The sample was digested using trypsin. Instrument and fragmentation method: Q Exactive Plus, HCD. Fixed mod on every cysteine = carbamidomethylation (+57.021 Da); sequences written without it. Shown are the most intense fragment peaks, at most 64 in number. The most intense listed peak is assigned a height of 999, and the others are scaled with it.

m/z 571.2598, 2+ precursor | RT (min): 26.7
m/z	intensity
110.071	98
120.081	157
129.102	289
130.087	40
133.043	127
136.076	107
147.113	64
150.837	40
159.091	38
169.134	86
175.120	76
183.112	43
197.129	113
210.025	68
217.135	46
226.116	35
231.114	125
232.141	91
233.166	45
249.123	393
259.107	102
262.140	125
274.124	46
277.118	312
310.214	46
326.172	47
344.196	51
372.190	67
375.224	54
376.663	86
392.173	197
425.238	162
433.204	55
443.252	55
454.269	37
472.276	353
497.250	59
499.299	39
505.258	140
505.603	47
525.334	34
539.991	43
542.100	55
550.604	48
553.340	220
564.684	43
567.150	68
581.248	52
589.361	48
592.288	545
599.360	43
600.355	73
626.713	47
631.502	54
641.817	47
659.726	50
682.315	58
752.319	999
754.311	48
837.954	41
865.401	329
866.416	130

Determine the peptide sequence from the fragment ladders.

Since the precursor at m/z 571.2598 has charge 2+, its neutral mass is 1140.505 Da.

y ladder as read from the C-terminus, with water plus a proton (19.018) as the base:
y1 175.120: +156.102 = R
y2 232.141: +57.021 = G
y3 392.173: +160.032 = C(+57.02)
y4 505.258: +113.085 = L/I
y5 592.288: +87.030 = S
y6 752.319: +160.031 = C(+57.02)
y7 865.401: +113.082 = L/I
What remains between the final y ion and the whole peptide (MH+)? 276.11 = a gap consistent with E + F

That gives <276.11>LCSLCGR; these steps do not settle the rest. L = Leu or Ile.

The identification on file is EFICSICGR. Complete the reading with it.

EF accounts for the 276.11 gap (calc. 276.111).
Total: 1140.506 Da calculated, 1140.505 Da from the precursor.

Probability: 99%
Fragment assignments: y6 at 752.319, y5 at 592.288, a2 at 249.123, y7 at 865.401, b2 at 277.118, y3 at 392.173, immonium F at 120.081, y4 at 505.258, immonium C(cam) at 133.043, b2-18 at 259.107, y2 at 232.141, y6^2+ at 376.663, y1 at 175.120, b3-18 at 372.190, y7^2+ at 433.204, int. IC at 274.124